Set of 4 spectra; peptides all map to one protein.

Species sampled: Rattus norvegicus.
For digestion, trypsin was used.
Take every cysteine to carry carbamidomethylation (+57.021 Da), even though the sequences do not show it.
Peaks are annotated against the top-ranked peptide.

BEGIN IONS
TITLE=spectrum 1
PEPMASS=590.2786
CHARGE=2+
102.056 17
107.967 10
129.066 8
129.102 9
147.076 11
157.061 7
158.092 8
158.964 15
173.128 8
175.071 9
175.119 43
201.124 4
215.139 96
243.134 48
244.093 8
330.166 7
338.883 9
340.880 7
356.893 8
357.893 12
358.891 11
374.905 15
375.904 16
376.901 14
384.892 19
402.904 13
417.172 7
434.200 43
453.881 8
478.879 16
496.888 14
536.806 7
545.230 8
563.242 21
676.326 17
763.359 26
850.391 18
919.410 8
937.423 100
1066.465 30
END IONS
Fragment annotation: 175.119: y1, 434.200: y4, 563.242: y5, 676.326: y6, 763.359: y7, 850.391: y8, 937.423: y9, 1066.465: y10, 243.134: b2, 330.166: b3, 158.092: y1-NH3, 417.172: y4-NH3, 545.230: y5-H2O, 919.410: y9-H2O, 215.139: a2, 147.076: internal SS-CO, 157.061: internal SS-H2O, 173.128: internal SL-CO, 175.071: internal SS, 201.124: internal SL, 102.056: E immonium
Likeliest peptide: IESSSLQ(+0.98)GSDR, 99%

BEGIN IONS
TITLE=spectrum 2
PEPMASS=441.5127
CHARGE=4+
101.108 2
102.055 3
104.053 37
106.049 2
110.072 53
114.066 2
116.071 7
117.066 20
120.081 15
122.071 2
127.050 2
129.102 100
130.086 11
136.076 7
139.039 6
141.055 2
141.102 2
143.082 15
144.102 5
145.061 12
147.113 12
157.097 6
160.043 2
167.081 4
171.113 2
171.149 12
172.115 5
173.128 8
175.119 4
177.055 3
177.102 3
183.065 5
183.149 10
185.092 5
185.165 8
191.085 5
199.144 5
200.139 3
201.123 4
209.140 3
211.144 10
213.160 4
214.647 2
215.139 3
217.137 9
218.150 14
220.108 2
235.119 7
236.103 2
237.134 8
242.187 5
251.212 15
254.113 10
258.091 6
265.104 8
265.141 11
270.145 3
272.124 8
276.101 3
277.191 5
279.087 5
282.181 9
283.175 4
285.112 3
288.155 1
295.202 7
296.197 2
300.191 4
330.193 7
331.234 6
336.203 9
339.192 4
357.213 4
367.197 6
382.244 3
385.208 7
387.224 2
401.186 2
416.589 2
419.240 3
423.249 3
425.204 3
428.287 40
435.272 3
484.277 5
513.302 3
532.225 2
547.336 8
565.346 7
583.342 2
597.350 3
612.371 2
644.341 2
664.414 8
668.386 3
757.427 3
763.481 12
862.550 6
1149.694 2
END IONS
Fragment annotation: 147.113: y1, 218.150: y2, 331.234: y3, 428.287: y4, 214.647: y4 2+, 565.346: y5, 283.175: y5 2+, 664.414: y6, 763.481: y7, 382.244: y7 2+, 862.550: y8, 1149.694: y11, 145.061: b2, 276.101: b3, 129.102: y1-H2O, 130.086: y1-NH3, 200.139: y2-H2O, 201.123: y2-NH3, 127.050: b2-H2O, 258.091: b3-H2O, 117.066: a2, 254.113: internal PSS-H2O, 270.145: internal SSL-H2O, 272.124: internal PSS, 282.181: internal PLA, 288.155: internal SSL, 300.191: internal SLV, 336.203: internal VVH, 385.208: internal PSSL, 387.224: internal SSLV, 419.240: internal HPLA, 435.272: internal VVVH, 484.277: internal PSSLV, 583.342: internal PSSLVV, 101.108: K immonium, 104.053: M immonium, 110.072: H immonium
Likeliest peptide: GSMLKPSSLVVVHPLAK, 99%

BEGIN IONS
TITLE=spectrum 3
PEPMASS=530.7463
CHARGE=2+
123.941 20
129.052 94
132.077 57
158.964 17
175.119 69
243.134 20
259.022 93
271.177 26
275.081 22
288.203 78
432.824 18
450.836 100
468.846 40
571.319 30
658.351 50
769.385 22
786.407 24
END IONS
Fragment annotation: 175.119: y1, 571.319: y5, 658.351: y6, 786.407: y7, 275.081: b2, 769.385: y7-NH3
Likeliest peptide: NCQSGPLER, 99%

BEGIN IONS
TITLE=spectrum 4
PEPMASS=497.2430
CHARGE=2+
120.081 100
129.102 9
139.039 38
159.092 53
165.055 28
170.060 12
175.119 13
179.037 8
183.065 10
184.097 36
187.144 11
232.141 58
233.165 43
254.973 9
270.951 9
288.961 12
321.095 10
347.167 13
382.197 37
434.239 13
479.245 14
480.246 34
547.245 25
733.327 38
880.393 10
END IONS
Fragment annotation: 175.119: y1, 232.141: y2, 347.167: y3, 547.245: y5, 733.327: y6, 880.393: y7, 233.165: a2, 120.081: F immonium, 159.092: W immonium
Likeliest peptide: LFWAQ(+0.98)DGR, 98%

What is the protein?
Pro-epidermal growth factor (Egf, P07522).

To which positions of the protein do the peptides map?
NCQSGPLER (26-34), LFWAQDGR (215-222), IESSSLQGSDR (625-635), GSMLKPSSLVVVHPLAK (725-741).

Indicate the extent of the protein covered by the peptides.
That is 45 of 1133 residues, so 4%.